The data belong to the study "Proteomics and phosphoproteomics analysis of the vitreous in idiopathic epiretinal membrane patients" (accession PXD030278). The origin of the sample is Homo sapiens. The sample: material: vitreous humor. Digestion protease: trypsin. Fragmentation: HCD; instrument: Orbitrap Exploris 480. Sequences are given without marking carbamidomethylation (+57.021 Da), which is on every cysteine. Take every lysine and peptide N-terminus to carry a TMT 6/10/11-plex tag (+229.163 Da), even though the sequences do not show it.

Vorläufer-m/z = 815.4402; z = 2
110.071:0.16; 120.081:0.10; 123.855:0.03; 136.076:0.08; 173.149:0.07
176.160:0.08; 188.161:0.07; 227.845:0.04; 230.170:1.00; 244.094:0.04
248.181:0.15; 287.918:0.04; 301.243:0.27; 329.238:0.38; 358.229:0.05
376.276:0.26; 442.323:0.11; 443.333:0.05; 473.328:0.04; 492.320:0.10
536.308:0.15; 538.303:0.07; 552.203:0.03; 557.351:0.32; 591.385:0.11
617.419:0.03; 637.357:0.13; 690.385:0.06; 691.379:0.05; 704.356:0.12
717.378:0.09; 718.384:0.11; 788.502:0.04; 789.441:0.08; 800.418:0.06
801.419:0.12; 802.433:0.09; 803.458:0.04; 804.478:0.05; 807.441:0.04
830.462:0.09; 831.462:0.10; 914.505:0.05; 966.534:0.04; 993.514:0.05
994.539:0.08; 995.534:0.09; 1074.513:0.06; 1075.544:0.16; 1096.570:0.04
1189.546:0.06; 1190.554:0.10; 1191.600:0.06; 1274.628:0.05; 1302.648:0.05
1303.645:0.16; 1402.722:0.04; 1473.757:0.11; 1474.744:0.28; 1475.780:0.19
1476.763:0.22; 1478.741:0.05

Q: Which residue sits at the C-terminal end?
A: Lysine [K].

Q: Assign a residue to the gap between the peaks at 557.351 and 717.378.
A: Difference 160.027, in line with cysteine (C) with carbamidomethylation (residue mass 160.031).

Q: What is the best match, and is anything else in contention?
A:
#1 VIDCLYTCK: very strong, 99%

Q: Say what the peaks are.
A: y1 376.276, y2 536.308, y3 637.357, y4 800.418, b1 329.238, b2 442.323, b3 557.351, b4 717.378, b5 830.462, b6 993.514, a1 301.243, Y immonium 136.076, whole tag 230.170

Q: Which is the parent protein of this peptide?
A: Calsyntenin-1 (CLSTN1, O94985), residues 554 to 562.

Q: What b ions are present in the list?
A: b1, b2, b3, b4, b5 and b6.